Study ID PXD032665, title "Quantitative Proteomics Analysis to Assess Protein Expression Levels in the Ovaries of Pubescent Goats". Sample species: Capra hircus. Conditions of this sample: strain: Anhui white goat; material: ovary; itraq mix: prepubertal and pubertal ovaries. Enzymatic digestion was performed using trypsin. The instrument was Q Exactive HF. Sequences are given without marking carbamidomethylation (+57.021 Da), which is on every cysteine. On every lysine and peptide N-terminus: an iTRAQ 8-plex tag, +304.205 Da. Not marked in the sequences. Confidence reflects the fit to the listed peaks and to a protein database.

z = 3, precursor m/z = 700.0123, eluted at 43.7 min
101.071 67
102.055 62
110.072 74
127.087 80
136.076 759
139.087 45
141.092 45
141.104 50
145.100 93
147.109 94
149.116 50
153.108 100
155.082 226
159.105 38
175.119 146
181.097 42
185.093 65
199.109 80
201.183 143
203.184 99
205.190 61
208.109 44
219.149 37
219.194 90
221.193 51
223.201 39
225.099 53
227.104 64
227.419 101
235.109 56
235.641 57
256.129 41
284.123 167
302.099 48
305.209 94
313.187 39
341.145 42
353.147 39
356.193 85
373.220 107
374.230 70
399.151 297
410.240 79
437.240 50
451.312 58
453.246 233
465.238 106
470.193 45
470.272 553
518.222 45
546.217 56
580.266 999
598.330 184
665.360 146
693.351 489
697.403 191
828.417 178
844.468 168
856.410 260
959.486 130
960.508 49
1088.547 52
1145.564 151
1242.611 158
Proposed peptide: CDLYPGEDFVQPPTR (99%)
Modifications: only the fixed ones | Elemental formula: C86[13C]7H140N23[15N]O29S | Mass error: +0.3 ppm | Bond coverage: 13 of 14 | Observed mass: 2097.015 Da
Fragment matches: 580.266 b2 | 136.076 imm(Y) | 470.272 y4 | 693.351 b3 | 399.151 internal-PGED | 856.410 b4 | 453.246 y4-NH3 | 155.082 internal-PG | 697.403 y6 | 598.330 y5 | 828.417 a4 | 844.468 y7 | 284.123 internal-PGE | 1242.611 y11 | 1145.564 y10 | 665.360 a3 | 175.119 y1 | 959.486 y8 | 373.220 y3 | 465.238 b1 | 356.193 y3-NH3 | 127.087 internal-PG-CO | 199.109 internal-PT | 101.071 imm(Q) | 102.055 imm(E) | 235.641 y4++ | 546.217 internal-PGEDF | 1088.547 y9 | 437.240 a1 | 302.099 internal-GED | 181.097 internal-PT-H2O